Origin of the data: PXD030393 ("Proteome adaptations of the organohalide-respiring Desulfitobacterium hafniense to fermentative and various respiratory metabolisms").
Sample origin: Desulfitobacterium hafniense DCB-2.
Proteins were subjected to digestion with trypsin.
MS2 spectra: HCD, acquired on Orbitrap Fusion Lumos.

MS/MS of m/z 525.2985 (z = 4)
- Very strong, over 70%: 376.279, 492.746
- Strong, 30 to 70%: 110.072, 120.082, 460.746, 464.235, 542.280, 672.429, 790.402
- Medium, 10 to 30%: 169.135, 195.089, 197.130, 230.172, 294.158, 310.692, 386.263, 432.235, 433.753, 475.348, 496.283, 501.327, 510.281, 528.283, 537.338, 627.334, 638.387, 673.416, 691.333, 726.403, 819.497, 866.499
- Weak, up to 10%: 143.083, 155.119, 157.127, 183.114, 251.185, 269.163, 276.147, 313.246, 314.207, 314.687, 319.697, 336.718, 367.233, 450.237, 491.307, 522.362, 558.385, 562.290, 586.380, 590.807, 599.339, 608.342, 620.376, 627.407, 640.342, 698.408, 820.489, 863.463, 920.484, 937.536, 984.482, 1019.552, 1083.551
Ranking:
* (+229.16)-M(+15.99)GQEVHGVPVFNT(-18.01)VK(+229.16) [90%]
Molecular formula: C89[13C]8H154N22[15N]2O25S
Monoisotopic mass: 2097.1447 Da
Bond coverage: 12 of 14
Protein match: CoA-binding domain protein (Dhaf_3087, B8G049)
Measured neutral mass: 2097.165 Da
Assignments: 376.279 = y1 | 475.348 = y2 | 558.385 = y3 | 672.429 = y4 | 336.718 = y4++ | 819.497 = y5 | 562.290 = b3 | 691.333 = b4 | 790.402 = b5 | 464.235 = b6++ | 984.482 = b7 | 492.746 = b7++ | 1083.551 = b8 | 542.280 = b8++ | 590.807 = b9++ | 640.342 = b10++ | 627.334 = b4-CH4SO | 726.403 = b5-CH4SO | 863.463 = b6-CH4SO | 920.484 = b7-CH4SO | 1019.552 = b8-CH4SO | 155.119 = internal T(-18.01)V-CO | 169.135 = internal VP-CO | 183.114 = internal T(-18.01)V | 195.089 = internal HG | 197.130 = internal VP | 294.158 = internal VHG | 110.072 = imm. H | 120.082 = imm. F | 230.172 = intact tag